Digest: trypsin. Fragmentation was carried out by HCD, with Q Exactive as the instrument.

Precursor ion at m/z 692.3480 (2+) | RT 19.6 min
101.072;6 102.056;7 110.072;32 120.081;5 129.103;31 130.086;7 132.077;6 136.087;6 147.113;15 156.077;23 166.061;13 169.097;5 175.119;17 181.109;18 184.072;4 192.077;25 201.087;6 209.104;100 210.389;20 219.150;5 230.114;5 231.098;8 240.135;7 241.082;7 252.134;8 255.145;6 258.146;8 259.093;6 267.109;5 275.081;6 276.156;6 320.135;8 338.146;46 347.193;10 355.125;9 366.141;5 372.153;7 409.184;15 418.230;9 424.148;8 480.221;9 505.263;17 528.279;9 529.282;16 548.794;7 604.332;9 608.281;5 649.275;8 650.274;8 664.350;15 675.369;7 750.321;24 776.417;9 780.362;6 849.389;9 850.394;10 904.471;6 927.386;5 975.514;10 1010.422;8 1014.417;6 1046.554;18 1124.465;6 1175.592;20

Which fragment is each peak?
immonium Q = 101.072; immonium E = 102.056; immonium H = 110.072; y1-H2O = 129.103; y1-NH3 = 130.086; y1 = 147.113; a2 = 181.109; int. EA = 201.087; b2 = 209.104; int. QT = 230.114; y2-H2O = 258.146; int. HE = 267.109; y2 = 276.156; b3-H2O = 320.135; b3 = 338.146; y3 = 347.193; b4 = 409.184; y4 = 418.230; b5 = 480.221; y5 = 505.263; y6 = 604.332; b6 = 608.281; y7 = 675.369; y8 = 776.417; b8 = 780.362; y9 = 904.471; y10 = 975.514; y11 = 1046.554; y12 = 1175.592

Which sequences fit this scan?
AHEAAQTAVSAAEK [99%]

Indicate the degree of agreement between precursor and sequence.
Calc. m/z 692.3468, error +1.8 ppm.

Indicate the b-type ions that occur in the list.
b2, b3, b4, b5, b6 and b8.

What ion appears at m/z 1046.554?
It is y11 at m/z 1046.554: the last 11 residues (AAQTAVSAAEK), charge 1+.

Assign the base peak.
Ion: b2. m/z: 209.104. Corresponds to the first 2 residues (AH), charge 1+.